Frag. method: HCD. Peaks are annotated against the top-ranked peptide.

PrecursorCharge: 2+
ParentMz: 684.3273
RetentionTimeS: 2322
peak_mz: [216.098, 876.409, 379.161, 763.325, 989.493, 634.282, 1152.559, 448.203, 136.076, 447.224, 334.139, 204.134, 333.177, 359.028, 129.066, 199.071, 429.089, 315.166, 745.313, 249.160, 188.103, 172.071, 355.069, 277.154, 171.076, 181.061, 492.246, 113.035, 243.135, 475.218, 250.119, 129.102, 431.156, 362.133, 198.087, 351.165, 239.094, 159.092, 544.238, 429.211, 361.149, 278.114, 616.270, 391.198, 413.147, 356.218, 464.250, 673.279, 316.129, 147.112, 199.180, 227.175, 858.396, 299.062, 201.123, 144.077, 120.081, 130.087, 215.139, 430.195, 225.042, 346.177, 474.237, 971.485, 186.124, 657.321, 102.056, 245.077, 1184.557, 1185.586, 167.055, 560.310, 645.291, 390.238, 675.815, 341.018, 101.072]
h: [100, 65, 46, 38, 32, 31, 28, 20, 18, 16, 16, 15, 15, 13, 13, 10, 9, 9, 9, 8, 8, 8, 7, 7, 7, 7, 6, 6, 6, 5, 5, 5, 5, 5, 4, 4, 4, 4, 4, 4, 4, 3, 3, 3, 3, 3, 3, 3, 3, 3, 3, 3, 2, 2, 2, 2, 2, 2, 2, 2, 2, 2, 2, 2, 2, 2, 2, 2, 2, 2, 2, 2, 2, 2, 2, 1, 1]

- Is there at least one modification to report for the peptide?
  No modifications to list.

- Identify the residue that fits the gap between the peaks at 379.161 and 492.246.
  The gap comes to 113.085. The residue that fits is leucine or isoleucine (L/I), residue mass 113.084.

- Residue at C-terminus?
  Residue: lysine (K).

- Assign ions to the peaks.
  147.112 (y1) | 204.134 (y2) | 333.177 (y3) | 448.203 (y4) | 634.282 (y5) | 763.325 (y6) | 876.409 (y7) | 989.493 (y8) | 1152.559 (y9) | 216.098 (b2) | 379.161 (b3) | 492.246 (b4) | 129.102 (y1-H2O) | 130.087 (y1-NH3) | 186.124 (y2-H2O) | 315.166 (y3-H2O) | 430.195 (y4-H2O) | 616.270 (y5-H2O) | 745.313 (y6-H2O) | 858.396 (y7-H2O) | 971.485 (y8-H2O) | 198.087 (b2-H2O) | 199.071 (b2-NH3) | 361.149 (b3-H2O) | 362.133 (b3-NH3) | 474.237 (b4-H2O) | 475.218 (b4-NH3) | 188.103 (a2) | 351.165 (a3) | 464.250 (a4) | 675.815 (prec-NH3++) | 199.180 (int. LL-CO) | 215.139 (int. LE-CO) | 227.175 (int. LL) | 243.135 (int. LE) | 245.077 (int. DE) | 249.160 (int. YL-CO) | 250.119 (int. NY-CO) | 277.154 (int. YL) | 278.114 (int. NY) | 316.129 (int. EW) | 356.218 (int. LLE) | 390.238 (int. YLL) | 391.198 (int. NYL) | 413.147 (int. EWD-H2O) | 429.211 (int. LEW) | 431.156 (int. EWD) | 544.238 (int. LEWD) | 102.056 (Imm-E) | 136.076 (Imm-Y) | 159.092 (Imm-W)

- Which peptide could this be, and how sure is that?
    TNYLLEWDEGK 0.99

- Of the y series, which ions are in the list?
  y1, y2, y3, y4, y5, y6, y7, y8 and y9.

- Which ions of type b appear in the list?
  b2, b3 and b4.

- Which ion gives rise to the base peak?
  m/z 216.098 corresponds to b2, i.e. the first 2 residues (TN), charge 1+.